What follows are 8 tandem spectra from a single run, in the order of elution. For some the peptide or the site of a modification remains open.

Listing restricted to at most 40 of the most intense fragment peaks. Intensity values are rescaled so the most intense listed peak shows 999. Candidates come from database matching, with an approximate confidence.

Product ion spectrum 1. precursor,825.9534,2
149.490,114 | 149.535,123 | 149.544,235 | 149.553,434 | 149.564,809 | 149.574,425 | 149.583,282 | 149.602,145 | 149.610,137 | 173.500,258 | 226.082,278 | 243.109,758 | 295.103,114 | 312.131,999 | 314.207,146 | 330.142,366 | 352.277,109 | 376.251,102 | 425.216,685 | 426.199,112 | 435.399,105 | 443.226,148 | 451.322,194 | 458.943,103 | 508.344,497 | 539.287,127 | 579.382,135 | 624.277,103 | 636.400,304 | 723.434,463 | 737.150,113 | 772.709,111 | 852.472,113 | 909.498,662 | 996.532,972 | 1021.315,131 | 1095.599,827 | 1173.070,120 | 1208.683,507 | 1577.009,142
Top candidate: NQSIIVSGESGAGK(+304.21)
Match probability: 99%
Could also be: none found
Calculated monoisotopic mass: 1649.8909 Da
Explained intensity: 66%
Bond coverage: 12 of 13
Residues whose order the peaks leave open: N1-Q2
Labelled peaks:
149.490,114 unknown | 149.535,123 unknown | 149.544,235 unknown | 149.553,434 unknown | 149.564,809 unknown | 149.574,425 unknown | 149.583,282 unknown | 149.602,145 unknown | 149.610,137 unknown | 173.500,258 unknown | 226.082,278 b2-NH3 | 243.109,758 b2 | 295.103,114 unknown | 312.131,999 b3-H2O | 314.207,146 int SII | 330.142,366 b3 | 352.277,109 unknown | 376.251,102 unknown | 425.216,685 b4-H2O | 426.199,112 b4-NH3 | 435.399,105 unknown | 443.226,148 b4 | 451.322,194 y1 | 458.943,103 unknown | 508.344,497 y2 | 539.287,127 b5-NH3 | 579.382,135 y3 | 624.277,103 unknown | 636.400,304 y4 | 723.434,463 y5 | 737.150,113 unknown | 772.709,111 unknown | 852.472,113 y6 | 909.498,662 y7 | 996.532,972 y8 | 1021.315,131 unknown | 1095.599,827 y9 | 1173.070,120 unknown | 1208.683,507 y10 | 1577.009,142 unknown

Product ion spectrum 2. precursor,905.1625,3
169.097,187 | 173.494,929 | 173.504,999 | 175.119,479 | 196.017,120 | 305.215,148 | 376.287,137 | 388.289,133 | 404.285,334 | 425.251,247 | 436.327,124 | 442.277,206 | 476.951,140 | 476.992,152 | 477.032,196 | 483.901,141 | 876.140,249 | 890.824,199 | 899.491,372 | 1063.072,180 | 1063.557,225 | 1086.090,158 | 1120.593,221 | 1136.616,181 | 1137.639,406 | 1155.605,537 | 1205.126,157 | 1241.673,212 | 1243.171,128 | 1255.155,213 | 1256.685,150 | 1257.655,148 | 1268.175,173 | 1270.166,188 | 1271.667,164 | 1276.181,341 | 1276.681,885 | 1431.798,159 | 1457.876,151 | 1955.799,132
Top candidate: (+304.21)-VANTSTQTMGPR(+28.03)PAAAAAAATPAVR
Match probability: 30%
Could also be: none found
Labelled peaks:
169.097,187 unknown | 173.494,929 unknown | 173.504,999 unknown | 175.119,479 y1 | 196.017,120 unknown | 305.215,148 whole tag | 376.287,137 a1 | 388.289,133 unknown | 404.285,334 b1 | 425.251,247 y4-NH3 | 436.327,124 unknown | 442.277,206 y4 | 476.951,140 unknown | 476.992,152 unknown | 477.032,196 unknown | 483.901,141 unknown | 876.140,249 unknown | 890.824,199 unknown | 899.491,372 p-NH3³⁺ | 1063.072,180 y22²⁺ | 1063.557,225 unknown | 1086.090,158 b20²⁺ | 1120.593,221 y13-NH3 | 1136.616,181 b21²⁺ | 1137.639,406 y13 | 1155.605,537 y24²⁺ | 1205.126,157 unknown | 1241.673,212 unknown | 1243.171,128 unknown | 1255.155,213 unknown | 1256.685,150 unknown | 1257.655,148 unknown | 1268.175,173 unknown | 1270.166,188 b24²⁺ | 1271.667,164 unknown | 1276.181,341 unknown | 1276.681,885 unknown | 1431.798,159 unknown | 1457.876,151 unknown | 1955.799,132 unknown

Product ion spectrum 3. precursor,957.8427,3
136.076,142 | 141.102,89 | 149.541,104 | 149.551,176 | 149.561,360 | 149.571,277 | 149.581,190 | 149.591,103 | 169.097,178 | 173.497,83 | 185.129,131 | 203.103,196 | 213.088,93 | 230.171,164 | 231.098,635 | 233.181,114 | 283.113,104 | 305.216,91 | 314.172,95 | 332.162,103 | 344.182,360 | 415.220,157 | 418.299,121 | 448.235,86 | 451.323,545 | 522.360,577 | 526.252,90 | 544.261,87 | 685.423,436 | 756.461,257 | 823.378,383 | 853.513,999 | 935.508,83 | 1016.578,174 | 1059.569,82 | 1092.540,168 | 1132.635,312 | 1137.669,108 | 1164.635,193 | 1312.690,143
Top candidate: TELAEPIAIRPTSETVM(+15.99)YPAYAK(+304.21)
Match probability: 95%
Could also be: none found
Calculated monoisotopic mass: 2870.5060 Da
Explained intensity: 69%
Bond coverage: 11 of 22
From protein: Bifunctional glutamate/proline--tRNA ligase (Eprs1, Q8CGC7)
Location: 1110-1132
Residues whose order the peaks leave open: T1-E2, P6-I7, A8-M17
Labelled peaks:
136.076,142 imm. Y | 141.102,89 int PA-CO | 149.541,104 unknown | 149.551,176 unknown | 149.561,360 unknown | 149.571,277 unknown | 149.581,190 unknown | 149.591,103 unknown | 169.097,178 int PA | 173.497,83 unknown | 185.129,131 int LA | 203.103,196 a2 | 213.088,93 b2-H2O | 230.171,164 unknown | 231.098,635 b2 | 233.181,114 unknown | 283.113,104 unknown | 305.216,91 whole tag | 314.172,95 int ELA | 332.162,103 int YPA | 344.182,360 b3 | 415.220,157 b4 | 418.299,121 unknown | 448.235,86 unknown | 451.323,545 y1 | 522.360,577 y2 | 526.252,90 b5-H2O | 544.261,87 b5 | 685.423,436 y3 | 756.461,257 y4 | 823.378,383 unknown | 853.513,999 y5 | 935.508,83 unknown | 1016.578,174 y6 | 1059.569,82 y16²⁺ | 1092.540,168 unknown | 1132.635,312 y18-CH4SO²⁺ | 1137.669,108 unknown | 1164.635,193 y18²⁺ | 1312.690,143 unknown

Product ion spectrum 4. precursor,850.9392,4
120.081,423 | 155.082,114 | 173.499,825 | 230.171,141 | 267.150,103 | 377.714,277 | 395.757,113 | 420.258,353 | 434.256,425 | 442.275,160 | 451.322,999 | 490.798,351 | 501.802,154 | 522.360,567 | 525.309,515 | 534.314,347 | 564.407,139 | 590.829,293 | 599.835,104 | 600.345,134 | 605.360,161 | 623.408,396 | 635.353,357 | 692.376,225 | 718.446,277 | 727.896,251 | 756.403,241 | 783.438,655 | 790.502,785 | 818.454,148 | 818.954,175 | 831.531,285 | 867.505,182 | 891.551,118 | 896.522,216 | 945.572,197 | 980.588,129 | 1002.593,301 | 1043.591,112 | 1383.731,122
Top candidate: (+304.21)-HTGPGILSMANAGPNTN(+0.98)GSQFFIC(+57.02)TAK(+304.21)
Match probability: 70%
Could also be: (+304.21)-HTGPGILSMANAGPN(+0.98)TNGSQFFIC(+57.02)TAK(+304.21) 15%; (+304.21)-HTGPGILSMANAGPNTNGSQ(+0.98)FFIC(+57.02)TAK(+304.21) 5%; (+304.21)-HTGPGILSMANAGPNTNGSQFFIC(+57.02)TAK(+304.21) isolated at M+1 5%
From protein: Peptidyl-prolyl cis-trans isomerase A (Ppia, P17742)
Location: 92-118
Labelled peaks, assuming the first:
120.081,423 imm. F | 155.082,114 int GP | 173.499,825 unknown | 230.171,141 unknown | 267.150,103 unknown | 377.714,277 b5²⁺ | 395.757,113 unknown | 420.258,353 unknown | 434.256,425 b6²⁺ | 442.275,160 b1 | 451.322,999 y1 | 490.798,351 b7²⁺ | 501.802,154 unknown | 522.360,567 y2 | 525.309,515 b2-H2O | 534.314,347 b8²⁺ | 564.407,139 unknown | 590.829,293 b9-H2O²⁺ | 599.835,104 b9²⁺ | 600.345,134 b3 | 605.360,161 unknown | 623.408,396 y3 | 635.353,357 b10²⁺ | 692.376,225 b11²⁺ | 718.446,277 unknown | 727.896,251 b12²⁺ | 756.403,241 b13²⁺ | 783.438,655 y4 | 790.502,785 unknown | 818.454,148 unknown | 818.954,175 unknown | 831.531,285 unknown | 867.505,182 b6 | 891.551,118 unknown | 896.522,216 y5 | 945.572,197 unknown | 980.588,129 b7 | 1002.593,301 unknown | 1043.591,112 y6 | 1383.731,122 b11

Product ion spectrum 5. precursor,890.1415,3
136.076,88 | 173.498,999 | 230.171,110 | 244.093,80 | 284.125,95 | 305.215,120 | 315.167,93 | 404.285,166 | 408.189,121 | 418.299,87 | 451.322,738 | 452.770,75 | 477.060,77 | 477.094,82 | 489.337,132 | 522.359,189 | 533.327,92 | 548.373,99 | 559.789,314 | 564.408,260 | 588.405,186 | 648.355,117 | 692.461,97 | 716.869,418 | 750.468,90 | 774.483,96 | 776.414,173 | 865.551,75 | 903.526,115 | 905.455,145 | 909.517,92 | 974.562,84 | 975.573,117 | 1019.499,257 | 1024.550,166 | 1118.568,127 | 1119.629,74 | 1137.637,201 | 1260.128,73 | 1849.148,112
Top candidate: (+304.21)-VEN(+0.98)QENVSNLVIDDTELK(+304.21)
Match probability: 98%
Could also be: none found
Calculated monoisotopic mass: 2667.4100 Da
Explained intensity: 41%
Bond coverage: 12 of 17
From protein: Adenylyl cyclase-associated protein 1 (Cap1, P40124)
Location: 330-347
Residues whose order the peaks leave open: S8-V11, D14-E16
Labelled peaks:
136.076,88 unknown | 173.498,999 unknown | 230.171,110 unknown | 244.093,80 unknown | 284.125,95 unknown | 305.215,120 whole tag | 315.167,93 int SNL | 404.285,166 b1 | 408.189,121 unknown | 418.299,87 unknown | 451.322,738 y1 | 452.770,75 unknown | 477.060,77 unknown | 477.094,82 unknown | 489.337,132 unknown | 522.359,189 unknown | 533.327,92 b2 | 548.373,99 unknown | 559.789,314 unknown | 564.408,260 y2 | 588.405,186 unknown | 648.355,117 b3 | 692.461,97 unknown | 716.869,418 unknown | 750.468,90 unknown | 774.483,96 unknown | 776.414,173 b4 | 865.551,75 unknown | 903.526,115 unknown | 905.455,145 b5 | 909.517,92 y5 | 974.562,84 unknown | 975.573,117 unknown | 1019.499,257 b6 | 1024.550,166 y6 | 1118.568,127 b7 | 1119.629,74 y7-H2O | 1137.637,201 y7 | 1260.128,73 unknown | 1849.148,112 unknown

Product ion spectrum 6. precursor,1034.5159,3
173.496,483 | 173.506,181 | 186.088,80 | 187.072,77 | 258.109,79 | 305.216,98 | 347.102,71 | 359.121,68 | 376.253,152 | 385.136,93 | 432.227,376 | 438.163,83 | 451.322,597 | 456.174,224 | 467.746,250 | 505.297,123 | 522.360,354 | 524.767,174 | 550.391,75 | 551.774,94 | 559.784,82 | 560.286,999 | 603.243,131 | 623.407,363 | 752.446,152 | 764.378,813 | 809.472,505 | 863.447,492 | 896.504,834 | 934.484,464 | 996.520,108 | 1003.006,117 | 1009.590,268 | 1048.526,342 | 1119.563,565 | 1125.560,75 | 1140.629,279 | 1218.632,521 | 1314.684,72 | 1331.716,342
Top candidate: unidentified

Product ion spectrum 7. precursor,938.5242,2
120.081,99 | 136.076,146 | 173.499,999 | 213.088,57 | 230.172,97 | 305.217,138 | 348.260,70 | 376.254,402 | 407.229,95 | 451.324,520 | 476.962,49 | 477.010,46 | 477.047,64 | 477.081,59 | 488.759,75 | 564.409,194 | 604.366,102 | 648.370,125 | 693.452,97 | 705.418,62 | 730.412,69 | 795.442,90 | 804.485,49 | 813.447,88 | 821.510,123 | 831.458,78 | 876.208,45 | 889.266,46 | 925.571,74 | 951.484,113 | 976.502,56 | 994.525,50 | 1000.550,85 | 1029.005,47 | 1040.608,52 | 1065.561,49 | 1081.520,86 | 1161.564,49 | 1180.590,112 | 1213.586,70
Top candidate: (+304.21)-ALDTMN(+0.98)FDVIK(+304.21)
Match probability: 99%
Could also be: none found
Calculated monoisotopic mass: 1875.0309 Da
Explained intensity: 40%
Bond coverage: 8 of 10
Residues whose order the peaks leave open: L2-D3, F7-D8
Labelled peaks:
120.081,99 imm. F | 136.076,146 unknown | 173.499,999 unknown | 213.088,57 unknown | 230.172,97 unknown | 305.217,138 whole tag | 348.260,70 a1 | 376.254,402 b1 | 407.229,95 unknown | 451.324,520 y1 | 476.962,49 unknown | 477.010,46 unknown | 477.047,64 unknown | 477.081,59 unknown | 488.759,75 unknown | 564.409,194 y2 | 604.366,102 b3 | 648.370,125 unknown | 693.452,97 unknown | 705.418,62 b4 | 730.412,69 unknown | 795.442,90 unknown | 804.485,49 unknown | 813.447,88 unknown | 821.510,123 unknown | 831.458,78 unknown | 876.208,45 unknown | 889.266,46 unknown | 925.571,74 y5 | 951.484,113 b6 | 976.502,56 unknown | 994.525,50 unknown | 1000.550,85 unknown | 1029.005,47 unknown | 1040.608,52 y6 | 1065.561,49 unknown | 1081.520,86 b7-NH3 | 1161.564,49 unknown | 1180.590,112 unknown | 1213.586,70 b8

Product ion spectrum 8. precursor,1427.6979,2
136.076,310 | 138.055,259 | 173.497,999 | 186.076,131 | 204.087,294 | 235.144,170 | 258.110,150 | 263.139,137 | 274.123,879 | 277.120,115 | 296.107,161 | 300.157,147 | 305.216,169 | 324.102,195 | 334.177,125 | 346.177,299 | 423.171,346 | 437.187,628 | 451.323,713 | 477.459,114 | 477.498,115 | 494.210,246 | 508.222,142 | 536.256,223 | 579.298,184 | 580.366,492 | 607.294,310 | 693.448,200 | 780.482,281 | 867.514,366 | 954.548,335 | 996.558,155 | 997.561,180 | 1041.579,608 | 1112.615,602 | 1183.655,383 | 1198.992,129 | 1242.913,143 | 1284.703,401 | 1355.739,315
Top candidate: LC(+57.02)YVALDFEQEMATAASSSSLEK(+304.21)
Match probability: 99%
Could also be: none found
Calculated monoisotopic mass: 2853.3737 Da
Explained intensity: 76%
Bond coverage: 15 of 22
Residues whose order the peaks leave open: L1-C2, L6-M12
Labelled peaks:
136.076,310 imm. Y | 138.055,259 unknown | 173.497,999 unknown | 186.076,131 unknown | 204.087,294 unknown | 235.144,170 int YV-CO | 258.110,150 int EQ | 263.139,137 int YV | 274.123,879 b2 | 277.120,115 int FE | 296.107,161 int C(+57.02)Y-CO | 300.157,147 int ALD | 305.216,169 whole tag | 324.102,195 int C(+57.02)Y | 334.177,125 int YVA | 346.177,299 unknown | 423.171,346 int C(+57.02)YV | 437.187,628 b3 | 451.323,713 y1 | 477.459,114 unknown | 477.498,115 unknown | 494.210,246 int C(+57.02)YVA | 508.222,142 unknown | 536.256,223 b4 | 579.298,184 a5 | 580.366,492 y2 | 607.294,310 b5 | 693.448,200 y3 | 780.482,281 y4 | 867.514,366 y5 | 954.548,335 y6 | 996.558,155 unknown | 997.561,180 unknown | 1041.579,608 y7 | 1112.615,602 y8 | 1183.655,383 y9 | 1198.992,129 unknown | 1242.913,143 unknown | 1284.703,401 y10 | 1355.739,315 y11

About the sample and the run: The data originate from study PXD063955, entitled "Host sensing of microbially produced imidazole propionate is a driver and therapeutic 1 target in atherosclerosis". Species: Mus musculus. For digestion, trypsin was used. Note that the data were acquired on Orbitrap Fusion with HCD fragmentation.